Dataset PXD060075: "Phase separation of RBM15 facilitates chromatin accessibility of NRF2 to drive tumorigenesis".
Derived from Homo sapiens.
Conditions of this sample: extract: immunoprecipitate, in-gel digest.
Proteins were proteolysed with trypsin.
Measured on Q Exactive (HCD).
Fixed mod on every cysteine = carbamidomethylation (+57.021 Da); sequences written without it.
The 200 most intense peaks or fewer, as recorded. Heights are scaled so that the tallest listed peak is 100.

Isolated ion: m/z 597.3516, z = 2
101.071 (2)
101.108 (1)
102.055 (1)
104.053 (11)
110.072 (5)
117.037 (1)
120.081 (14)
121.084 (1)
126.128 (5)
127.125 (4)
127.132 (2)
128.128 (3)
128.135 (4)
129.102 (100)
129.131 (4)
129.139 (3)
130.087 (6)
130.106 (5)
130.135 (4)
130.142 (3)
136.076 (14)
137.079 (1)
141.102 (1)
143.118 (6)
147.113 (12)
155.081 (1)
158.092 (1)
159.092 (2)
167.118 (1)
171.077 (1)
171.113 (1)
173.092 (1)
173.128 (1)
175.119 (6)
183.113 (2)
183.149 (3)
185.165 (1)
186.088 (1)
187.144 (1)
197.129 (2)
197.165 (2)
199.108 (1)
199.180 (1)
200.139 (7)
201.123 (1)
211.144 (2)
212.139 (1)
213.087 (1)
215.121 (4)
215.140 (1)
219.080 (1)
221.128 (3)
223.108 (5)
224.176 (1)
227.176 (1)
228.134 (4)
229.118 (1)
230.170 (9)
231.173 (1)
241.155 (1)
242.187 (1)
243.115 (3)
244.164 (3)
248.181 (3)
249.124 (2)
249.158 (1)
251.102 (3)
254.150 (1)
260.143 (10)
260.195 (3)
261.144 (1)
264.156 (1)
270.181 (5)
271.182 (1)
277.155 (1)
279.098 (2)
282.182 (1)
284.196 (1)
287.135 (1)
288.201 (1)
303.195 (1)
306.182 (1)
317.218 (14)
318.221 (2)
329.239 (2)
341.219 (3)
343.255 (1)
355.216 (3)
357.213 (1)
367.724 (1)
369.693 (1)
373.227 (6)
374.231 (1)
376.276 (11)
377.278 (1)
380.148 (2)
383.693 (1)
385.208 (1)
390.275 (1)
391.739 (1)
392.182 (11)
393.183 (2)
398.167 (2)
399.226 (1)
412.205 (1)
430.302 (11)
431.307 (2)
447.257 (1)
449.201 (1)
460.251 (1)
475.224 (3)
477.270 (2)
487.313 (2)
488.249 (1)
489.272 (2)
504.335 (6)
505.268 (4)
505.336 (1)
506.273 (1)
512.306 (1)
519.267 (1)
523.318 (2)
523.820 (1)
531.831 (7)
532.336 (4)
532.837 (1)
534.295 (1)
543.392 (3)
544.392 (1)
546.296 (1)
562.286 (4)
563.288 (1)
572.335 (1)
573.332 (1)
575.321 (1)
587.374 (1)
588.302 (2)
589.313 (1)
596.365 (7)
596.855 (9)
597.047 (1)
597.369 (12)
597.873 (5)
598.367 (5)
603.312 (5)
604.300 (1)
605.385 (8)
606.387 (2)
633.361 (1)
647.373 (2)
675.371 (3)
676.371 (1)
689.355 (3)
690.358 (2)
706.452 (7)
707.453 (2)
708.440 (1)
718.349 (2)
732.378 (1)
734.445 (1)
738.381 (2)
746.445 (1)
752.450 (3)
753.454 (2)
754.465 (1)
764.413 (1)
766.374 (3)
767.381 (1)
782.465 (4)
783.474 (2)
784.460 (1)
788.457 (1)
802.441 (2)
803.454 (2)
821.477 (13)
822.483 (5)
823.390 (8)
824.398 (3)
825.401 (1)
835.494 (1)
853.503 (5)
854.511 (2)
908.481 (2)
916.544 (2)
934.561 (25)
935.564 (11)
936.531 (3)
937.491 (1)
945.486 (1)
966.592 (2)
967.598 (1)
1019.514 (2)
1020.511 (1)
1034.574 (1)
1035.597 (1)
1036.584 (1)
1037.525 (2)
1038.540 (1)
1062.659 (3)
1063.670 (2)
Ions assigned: 101.11 K immonium; 104.05 M immonium; 129.10 y1-H2O; 130.09 y1-NH3; 136.08 Y immonium; 137.08 Y immonium isotope; 147.11 y1; 242.19 y2-H2O; 243.12 b2-NH3; 260.14 b2; 260.20 y2; 261.14 b2 isotope; 284.20 int. ILG; 317.22 y3; 318.22 y3 isotope; 355.22 b3-H2O; 357.21 int. KLD; 373.23 b3; 374.23 b3 isotope; 392.18 int. LDY; 393.18 int. LDY isotope; 430.30 y4; 431.31 y4 isotope; 447.26 int. YILG; 488.25 b4; 505.27 int. LDYI; 506.27 int. LDYI isotope; 523.32 y9-NH3²⁺; 523.82 y9-NH3²⁺ isotope; 531.83 y9²⁺; 532.34 y9²⁺ isotope; 532.84 y9²⁺ 2nd isotope; 706.45 y6; 707.45 y6 isotope; 821.48 y7; 822.48 y7 isotope; 916.54 y8-H2O; 934.56 y8; 935.56 y8 isotope; 1062.66 y9; 1063.67 y9 isotope
ID: MKLDYILGLK
Confidence in the match: high, 99%
Runners-up: nothing close
Molecular formula: C56H96N12O14S
Theoretical neutral mass: 1192.6890 Da
Share of listed intensity explained: 45%
Bond coverage: 8 of 9
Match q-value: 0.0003
Species: Homo sapiens
Order not shown by the fragments: Y5-I6